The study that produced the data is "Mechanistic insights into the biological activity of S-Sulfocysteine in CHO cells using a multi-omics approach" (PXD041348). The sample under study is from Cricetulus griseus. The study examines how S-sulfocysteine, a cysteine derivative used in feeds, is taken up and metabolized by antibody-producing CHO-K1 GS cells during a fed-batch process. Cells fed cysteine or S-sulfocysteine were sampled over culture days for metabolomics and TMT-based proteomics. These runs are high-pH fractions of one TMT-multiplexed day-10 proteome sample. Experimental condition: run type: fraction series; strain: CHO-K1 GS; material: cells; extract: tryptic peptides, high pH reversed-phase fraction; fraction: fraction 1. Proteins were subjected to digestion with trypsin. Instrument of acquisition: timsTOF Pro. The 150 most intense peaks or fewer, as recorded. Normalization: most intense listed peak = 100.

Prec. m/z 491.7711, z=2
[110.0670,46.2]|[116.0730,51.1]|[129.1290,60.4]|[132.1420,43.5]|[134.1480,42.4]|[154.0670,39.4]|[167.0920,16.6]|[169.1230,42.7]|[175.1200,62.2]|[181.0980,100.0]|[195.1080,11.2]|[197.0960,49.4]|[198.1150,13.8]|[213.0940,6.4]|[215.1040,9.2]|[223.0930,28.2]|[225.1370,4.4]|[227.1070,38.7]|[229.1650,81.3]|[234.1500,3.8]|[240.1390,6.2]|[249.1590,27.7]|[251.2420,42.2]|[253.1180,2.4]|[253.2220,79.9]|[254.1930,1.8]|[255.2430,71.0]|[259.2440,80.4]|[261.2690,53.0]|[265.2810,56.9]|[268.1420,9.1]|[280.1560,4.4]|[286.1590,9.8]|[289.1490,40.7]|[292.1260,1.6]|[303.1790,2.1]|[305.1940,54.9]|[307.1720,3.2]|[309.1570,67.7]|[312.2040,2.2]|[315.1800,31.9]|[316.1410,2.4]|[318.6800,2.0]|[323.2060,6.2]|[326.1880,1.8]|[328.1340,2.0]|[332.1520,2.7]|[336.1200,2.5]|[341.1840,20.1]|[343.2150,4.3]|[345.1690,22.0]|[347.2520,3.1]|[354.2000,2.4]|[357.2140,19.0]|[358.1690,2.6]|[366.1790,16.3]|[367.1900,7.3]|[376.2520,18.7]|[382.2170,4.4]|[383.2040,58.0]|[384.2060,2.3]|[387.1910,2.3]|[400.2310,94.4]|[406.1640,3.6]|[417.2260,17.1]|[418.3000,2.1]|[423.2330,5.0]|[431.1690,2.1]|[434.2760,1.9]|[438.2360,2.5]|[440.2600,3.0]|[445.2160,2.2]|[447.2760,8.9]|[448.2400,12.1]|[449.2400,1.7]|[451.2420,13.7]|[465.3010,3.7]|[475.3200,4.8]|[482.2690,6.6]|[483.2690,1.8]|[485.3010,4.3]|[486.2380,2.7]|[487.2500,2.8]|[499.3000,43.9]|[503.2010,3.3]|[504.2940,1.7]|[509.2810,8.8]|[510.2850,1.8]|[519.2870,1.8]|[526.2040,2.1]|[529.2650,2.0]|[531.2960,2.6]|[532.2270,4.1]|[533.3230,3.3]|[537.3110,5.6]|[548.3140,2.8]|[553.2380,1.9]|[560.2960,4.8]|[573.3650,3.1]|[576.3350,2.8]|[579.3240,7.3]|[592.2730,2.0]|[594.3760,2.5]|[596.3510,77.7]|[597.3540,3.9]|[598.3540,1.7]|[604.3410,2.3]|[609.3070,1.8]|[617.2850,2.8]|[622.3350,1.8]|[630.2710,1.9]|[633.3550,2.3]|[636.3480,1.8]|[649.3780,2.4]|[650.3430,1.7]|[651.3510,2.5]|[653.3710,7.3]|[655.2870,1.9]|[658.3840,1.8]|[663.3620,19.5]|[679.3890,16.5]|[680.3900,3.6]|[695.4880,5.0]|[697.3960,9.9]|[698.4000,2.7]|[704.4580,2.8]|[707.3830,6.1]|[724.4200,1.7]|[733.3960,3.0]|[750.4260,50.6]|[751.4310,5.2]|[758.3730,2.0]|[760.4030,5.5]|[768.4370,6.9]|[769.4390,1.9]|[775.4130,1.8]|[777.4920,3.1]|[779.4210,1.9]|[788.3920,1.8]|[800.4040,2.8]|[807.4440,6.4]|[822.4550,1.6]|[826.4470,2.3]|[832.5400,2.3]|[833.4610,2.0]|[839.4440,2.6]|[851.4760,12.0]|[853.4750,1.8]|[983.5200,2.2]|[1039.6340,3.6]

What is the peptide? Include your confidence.
[+42.0106]-ATATPVPQR
How sure: confident, 99%

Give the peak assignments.
175.1200: y1
303.1790: y2
400.2310: y3
499.3000: y4
596.3510: y5
697.3960: y6
768.4370: y7
215.1040: b2
387.1910: b4
383.2040: y3-NH3
482.2690: y4-NH3
579.3240: y5-NH3
679.3890: y6-H2O
750.4260: y7-H2O
851.4760: y8-H2O
197.0960: b2-H2O
129.1290: tag reporter
132.1420: tag reporter
134.1480: tag reporter
384.2060: y3-NH3 isotope
483.2690: y4-NH3 isotope
597.3540: y5 isotope
598.3540: y5 2nd isotope
680.3900: y6-H2O isotope
698.4000: y6 isotope
751.4310: y7-H2O isotope
769.4390: y7 isotope

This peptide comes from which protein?
Lamin-B1 (Lmnb1, A0A8C2QNY5), residues 2 to 10.

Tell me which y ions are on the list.
y1, y2, y3, y4, y5, y6 and y7.

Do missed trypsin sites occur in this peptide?
None present.

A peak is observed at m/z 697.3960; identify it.
The m/z 697.3960 peak is y6, meaning the last 6 residues (TPVPQR), charge 1+.